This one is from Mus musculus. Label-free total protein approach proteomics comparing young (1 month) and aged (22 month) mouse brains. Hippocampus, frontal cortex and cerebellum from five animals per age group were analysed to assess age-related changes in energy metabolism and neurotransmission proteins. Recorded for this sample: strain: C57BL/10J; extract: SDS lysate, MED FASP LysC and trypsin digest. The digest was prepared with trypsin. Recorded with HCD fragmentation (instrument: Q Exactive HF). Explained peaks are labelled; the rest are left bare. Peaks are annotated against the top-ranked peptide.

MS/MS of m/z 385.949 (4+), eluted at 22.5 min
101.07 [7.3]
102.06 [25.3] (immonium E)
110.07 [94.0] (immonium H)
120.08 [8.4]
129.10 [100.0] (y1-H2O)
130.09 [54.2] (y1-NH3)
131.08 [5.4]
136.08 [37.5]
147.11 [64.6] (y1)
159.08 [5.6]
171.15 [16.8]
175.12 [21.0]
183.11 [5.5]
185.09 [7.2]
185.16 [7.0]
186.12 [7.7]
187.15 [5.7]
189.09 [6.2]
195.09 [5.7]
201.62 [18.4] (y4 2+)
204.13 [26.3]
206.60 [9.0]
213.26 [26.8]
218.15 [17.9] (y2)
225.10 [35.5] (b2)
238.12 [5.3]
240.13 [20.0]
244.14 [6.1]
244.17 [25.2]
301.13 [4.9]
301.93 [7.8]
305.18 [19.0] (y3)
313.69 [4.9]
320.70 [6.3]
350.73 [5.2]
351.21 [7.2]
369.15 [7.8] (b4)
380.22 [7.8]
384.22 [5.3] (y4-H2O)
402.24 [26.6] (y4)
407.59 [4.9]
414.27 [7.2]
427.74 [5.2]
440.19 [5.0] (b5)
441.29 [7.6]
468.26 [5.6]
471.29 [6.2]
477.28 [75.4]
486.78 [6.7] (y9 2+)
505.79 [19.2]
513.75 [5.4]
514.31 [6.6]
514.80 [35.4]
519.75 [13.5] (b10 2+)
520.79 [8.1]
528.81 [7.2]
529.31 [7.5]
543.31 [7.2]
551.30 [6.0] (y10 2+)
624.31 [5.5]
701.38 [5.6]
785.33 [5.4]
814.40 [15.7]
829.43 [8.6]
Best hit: SHSGAEARLETPSAK - 99%
Modifications: none
Elemental formula: C63H105N21O24
Explained intensity: 47%
Bond coverage: 9 of 14
Taxon: Mus musculus
Precursor neutral mass: 1539.767 Da
Specificity: one end was not made by the enzyme
Stretches of unproven order: S1-H2, S3-G4, A7-E10